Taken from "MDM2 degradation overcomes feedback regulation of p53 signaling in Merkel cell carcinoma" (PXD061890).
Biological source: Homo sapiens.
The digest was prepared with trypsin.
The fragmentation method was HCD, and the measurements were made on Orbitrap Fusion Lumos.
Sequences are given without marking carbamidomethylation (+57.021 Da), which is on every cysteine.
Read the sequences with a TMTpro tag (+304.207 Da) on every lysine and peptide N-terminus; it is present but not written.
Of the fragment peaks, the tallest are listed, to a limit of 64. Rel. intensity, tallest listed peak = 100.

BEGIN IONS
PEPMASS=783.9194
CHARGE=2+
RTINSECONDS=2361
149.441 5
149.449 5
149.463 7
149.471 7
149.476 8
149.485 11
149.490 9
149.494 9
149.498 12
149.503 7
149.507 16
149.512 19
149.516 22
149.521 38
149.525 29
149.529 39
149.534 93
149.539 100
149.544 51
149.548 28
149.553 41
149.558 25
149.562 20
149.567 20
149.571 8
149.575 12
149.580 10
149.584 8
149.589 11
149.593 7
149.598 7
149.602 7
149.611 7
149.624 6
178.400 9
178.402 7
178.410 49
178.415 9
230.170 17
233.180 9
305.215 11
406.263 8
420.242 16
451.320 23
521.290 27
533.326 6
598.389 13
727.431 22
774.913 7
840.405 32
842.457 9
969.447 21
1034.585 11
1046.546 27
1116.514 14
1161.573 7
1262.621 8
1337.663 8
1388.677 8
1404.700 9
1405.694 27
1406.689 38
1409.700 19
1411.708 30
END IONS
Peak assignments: 451.32 is y1, 598.39 is y2, 727.43 is y3, 842.46 is y4, 1046.55 is y6, 1161.57 is y7, 406.26 is b1, 521.29 is b2, 840.41 is b5, 969.45 is b6, 1116.51 is b7, 774.91 is p-H2O^2, 305.22 is tag ion
Proposed peptide: TDGFDEFK (firm, 99%)
Modified residues: only the fixed ones
Formula: C59[13C]14H109N11[15N]4O22
Calculated mass: 1565.8223 Da
Mass error: +1.3 ppm
Intensity explained: 18%
Cleavages seen: 6 of 7
From protein: Protein PML (PML, P29590)
Residues: 373-380
Protein's organism: Homo sapiens
Observed mass: 1565.824 Da